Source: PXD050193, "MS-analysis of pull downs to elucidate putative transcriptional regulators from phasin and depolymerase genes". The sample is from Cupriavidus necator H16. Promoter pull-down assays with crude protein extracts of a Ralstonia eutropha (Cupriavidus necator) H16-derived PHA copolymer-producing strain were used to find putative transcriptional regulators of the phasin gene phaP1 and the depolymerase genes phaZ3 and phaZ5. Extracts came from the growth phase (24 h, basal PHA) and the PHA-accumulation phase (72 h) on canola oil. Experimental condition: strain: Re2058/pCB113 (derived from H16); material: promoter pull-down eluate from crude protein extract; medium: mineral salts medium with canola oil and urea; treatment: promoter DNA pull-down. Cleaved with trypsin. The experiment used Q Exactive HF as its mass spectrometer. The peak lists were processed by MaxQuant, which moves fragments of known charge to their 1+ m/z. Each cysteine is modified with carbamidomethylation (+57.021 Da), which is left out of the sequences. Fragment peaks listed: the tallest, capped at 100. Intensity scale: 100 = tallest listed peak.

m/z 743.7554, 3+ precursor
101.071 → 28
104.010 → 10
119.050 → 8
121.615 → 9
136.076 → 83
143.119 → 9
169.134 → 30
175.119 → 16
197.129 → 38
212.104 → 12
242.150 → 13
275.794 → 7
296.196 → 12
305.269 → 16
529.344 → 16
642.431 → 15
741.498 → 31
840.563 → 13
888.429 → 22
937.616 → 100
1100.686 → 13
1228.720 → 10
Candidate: VAIM[Oxidation]M[Oxidation]PNVLQYPVVLAAVLR (highly likely, 90%)
Modifications: oxidation on M4 and oxidation on M5; Molecular formula: C102H173N25O26S2; Monoisotopic mass: 2228.2425 Da; Mass error: +0.8 ppm; Share of listed intensity explained: 88%; Bonds covered: 8 of 19; Protein match: Long-chain-fatty-acid--CoA ligase (fadD3, Q0K6K9); Stretches of unproven order: V1-V8, L9-Q10, A16-L19
Peak labels:
ion	m/z
y1 +R	175.119
y5	529.344
y6 +L	642.431
y7 +V	741.498
y8 +V	840.563
y9 +P	937.616
y10 +Y	1100.686
b8	888.429
a2	143.119
int PV-CO	169.134
int PV	197.129
int PN	212.104
int LQ	242.150
int PVV	296.196
imm. Q	101.071
imm. Y	136.076